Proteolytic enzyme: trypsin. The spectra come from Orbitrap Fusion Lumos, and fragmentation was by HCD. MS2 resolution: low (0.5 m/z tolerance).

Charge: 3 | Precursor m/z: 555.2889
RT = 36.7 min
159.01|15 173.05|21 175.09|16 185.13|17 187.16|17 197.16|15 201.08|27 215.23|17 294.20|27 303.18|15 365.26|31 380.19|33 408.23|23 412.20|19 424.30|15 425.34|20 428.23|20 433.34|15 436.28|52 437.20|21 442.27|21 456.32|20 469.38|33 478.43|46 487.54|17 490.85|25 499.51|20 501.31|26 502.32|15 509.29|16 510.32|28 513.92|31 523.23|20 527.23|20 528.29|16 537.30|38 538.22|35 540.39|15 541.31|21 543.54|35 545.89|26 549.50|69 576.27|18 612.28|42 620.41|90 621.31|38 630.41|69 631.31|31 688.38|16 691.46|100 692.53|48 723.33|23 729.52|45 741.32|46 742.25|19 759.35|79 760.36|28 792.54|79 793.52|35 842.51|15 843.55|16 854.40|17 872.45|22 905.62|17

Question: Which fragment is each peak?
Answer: y2 +FK 294.20, y3 +A 365.26, y4 +A 436.28, y6 +AI 620.41, y7 +A 691.46, y8 +T 792.54, y9 +L 905.62, b2 +EG 187.16, b6 630.41, b7 +E 759.35, b7(2+) 380.19, b8 +L 872.45, b4-H2O 412.20, b5-H2O 541.31, b6-H2O 612.28, b7-H2O 741.32, b8-H2O 854.40, b9-H2O(2+) 478.43, b10-H2O(2+) 513.92, y4 iso1 437.20, y6 iso1 621.31, b6 iso1 631.31, y7 iso1 692.53, b7-H2O iso1 742.25, b7 iso1 760.36, y8 iso1 793.52

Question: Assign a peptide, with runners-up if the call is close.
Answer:
* EGKDEAELTAAIAAFK	99%

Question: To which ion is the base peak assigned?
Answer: That's y7 at m/z 691.46, in other words the last 7 residues (AAIAAFK), charge 1+.

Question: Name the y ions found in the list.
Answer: y2, y3, y4, y6, y7, y8 and y9.